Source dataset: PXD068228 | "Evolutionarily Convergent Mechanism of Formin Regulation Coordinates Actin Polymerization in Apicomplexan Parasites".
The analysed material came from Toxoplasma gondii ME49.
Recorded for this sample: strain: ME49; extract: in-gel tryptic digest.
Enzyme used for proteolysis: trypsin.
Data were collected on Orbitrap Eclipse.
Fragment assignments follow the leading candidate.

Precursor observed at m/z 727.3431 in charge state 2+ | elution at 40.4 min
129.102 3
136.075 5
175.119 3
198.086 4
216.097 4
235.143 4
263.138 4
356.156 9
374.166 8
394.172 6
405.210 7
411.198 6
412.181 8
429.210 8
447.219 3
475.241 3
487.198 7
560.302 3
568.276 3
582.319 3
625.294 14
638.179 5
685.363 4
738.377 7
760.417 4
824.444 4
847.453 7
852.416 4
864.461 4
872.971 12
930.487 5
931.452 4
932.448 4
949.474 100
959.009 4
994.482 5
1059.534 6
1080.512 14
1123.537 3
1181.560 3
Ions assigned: 405.210 = y4+ | 568.276 = y5+ | 625.294 = y6+ | 738.377 = y7+ | 852.416 = y8+ | 949.474 = y9+ | 475.241 = y9++ | 1080.512 = y10+ | 1181.560 = y11+ | 374.166 = b4+ | 129.102 = y1-H2O+ | 932.448 = y9-NH3+ | 356.156 = b4-H2O+ | 487.198 = b5-H2O+ | 198.086 = internal-TN-H2O | 216.097 = internal-TN | 136.075 = imm. Y
Suggested sequence: GTNTMPNIGYGSNK
Match probability: 99%
Not ruled out: -
Modifications: none
Calculated mass: 1452.6667 Da
Precursor mass error: +3.4 ppm
Share of listed intensity explained: 63%
Bond coverage: 8 of 13
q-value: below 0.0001
Organism: Toxoplasma gondii